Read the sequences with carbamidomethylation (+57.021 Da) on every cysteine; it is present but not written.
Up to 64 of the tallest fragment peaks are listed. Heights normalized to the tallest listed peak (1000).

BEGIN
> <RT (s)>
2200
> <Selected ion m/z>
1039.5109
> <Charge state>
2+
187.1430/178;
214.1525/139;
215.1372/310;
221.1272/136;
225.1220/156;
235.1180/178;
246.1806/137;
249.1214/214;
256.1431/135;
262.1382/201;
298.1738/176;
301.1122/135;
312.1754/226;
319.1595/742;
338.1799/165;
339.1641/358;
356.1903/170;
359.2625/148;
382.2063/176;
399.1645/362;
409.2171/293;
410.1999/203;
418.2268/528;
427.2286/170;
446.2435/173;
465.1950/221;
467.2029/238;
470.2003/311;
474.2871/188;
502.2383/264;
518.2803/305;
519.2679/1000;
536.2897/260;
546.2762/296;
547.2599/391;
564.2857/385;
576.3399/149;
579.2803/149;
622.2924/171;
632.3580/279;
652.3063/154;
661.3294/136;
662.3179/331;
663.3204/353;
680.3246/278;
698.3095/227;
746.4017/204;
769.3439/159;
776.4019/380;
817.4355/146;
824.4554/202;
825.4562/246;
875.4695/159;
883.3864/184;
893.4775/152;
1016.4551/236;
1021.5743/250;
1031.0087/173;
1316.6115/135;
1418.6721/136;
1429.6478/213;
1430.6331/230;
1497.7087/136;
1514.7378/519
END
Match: QLNAHPWDALDANLTVGDK [confident]
Mods: none | Chemical formula: C91H140N26O30 | Calculated mass: 2077.0229 Da | Intensity explained: 52% | Protein match: 30S ribosomal protein S1 (rpsA, A5FG81) | Position in protein: 286-304 | Taxon: Flavobacterium johnsoniae | Measured neutral mass: 2077.007 Da | Order not shown by the fragments: Q1-N3, P6-D11, L14-T15, D18-K19
Explained peaks: y3 319.1595, y4 418.2268, y14 1514.7378, b5-NH3 547.2599, b5 564.2857, int PWD 399.1645, b3-NH3 339.1641, int PWDA 470.2003, int LT 215.1372, b5-H2O 546.2762, b4-H2O 409.2171, y6 632.3580, a5 536.2897, b9-NH3 1016.4551, int PWDALD 698.3095, b13-NH3 1429.6478, y7 746.4017, b4-NH3 410.1999, y2 262.1382, int LT-CO 187.1430, int HP 235.1180, precursor-NH3++ 1031.0087, b11-H2O++ 622.2924, b3 356.1903, b4 427.2286, b3-H2O 338.1799, b2-NH3 225.1220, y8 817.4355, a2 214.1525, y14-NH3 1497.7087, int DAN 301.1122

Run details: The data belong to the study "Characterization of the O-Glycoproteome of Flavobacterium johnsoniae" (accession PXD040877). The sample comes from Flavobacterium johnsoniae UW101. The sample was digested using trypsin. MS used: Orbitrap Fusion Lumos.